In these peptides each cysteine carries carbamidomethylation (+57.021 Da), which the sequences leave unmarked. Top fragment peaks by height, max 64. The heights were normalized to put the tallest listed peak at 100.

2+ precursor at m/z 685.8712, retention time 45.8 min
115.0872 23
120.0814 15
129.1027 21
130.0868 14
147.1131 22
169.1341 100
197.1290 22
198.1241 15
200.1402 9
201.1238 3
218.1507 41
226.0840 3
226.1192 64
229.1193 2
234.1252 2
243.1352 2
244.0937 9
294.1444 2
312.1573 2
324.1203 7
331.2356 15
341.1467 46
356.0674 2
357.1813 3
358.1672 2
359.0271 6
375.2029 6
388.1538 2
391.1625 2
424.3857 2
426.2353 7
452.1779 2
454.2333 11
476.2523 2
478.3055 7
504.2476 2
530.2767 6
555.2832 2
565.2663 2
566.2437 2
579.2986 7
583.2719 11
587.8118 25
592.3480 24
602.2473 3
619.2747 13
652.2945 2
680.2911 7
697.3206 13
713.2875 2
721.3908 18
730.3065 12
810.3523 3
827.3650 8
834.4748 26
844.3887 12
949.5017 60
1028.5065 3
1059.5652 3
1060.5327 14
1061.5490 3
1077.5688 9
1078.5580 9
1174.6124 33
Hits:
- PVPQDLENFIAK (0.99)
Calculated monoisotopic mass: 1369.7242 Da | Precursor mass error: +2.7 ppm | Matched intensity: 82% | Neutral mass: 1369.728 Da | Order taken from the database: P1-V2
What each peak is: 120.0814 = Imm-F; 129.1027 = y1-H2O; 130.0868 = y1-NH3; 147.1131 = y1; 169.1341 = a2; 197.1290 = b2; 198.1241 = int(PQ-CO); 200.1402 = y2-H2O; 201.1238 = y2-NH3; 218.1507 = y2; 226.1192 = int(PQ); 229.1193 = int(DL); 243.1352 = int(LE); 244.0937 = int(QD); 331.2356 = y3; 341.1467 = int(PQD); 357.1813 = int(QDL); 375.2029 = int(NFI); 391.1625 = int(ENF); 454.2333 = int(PQDL); 478.3055 = y4; 504.2476 = int(LENF); 530.2767 = y9-H2O++; 579.2986 = y10-NH3++; 583.2719 = int(PQDLE); 587.8118 = y10++; 592.3480 = y5; 697.3206 = int(PQDLEN); 721.3908 = y6; 834.4748 = y7; 949.5017 = y8; 1060.5327 = y9-NH3; 1077.5688 = y9; 1174.6124 = y10

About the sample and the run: Sample species: Homo sapiens. The proteins had been digested by trypsin. Precursors were fragmented using HCD.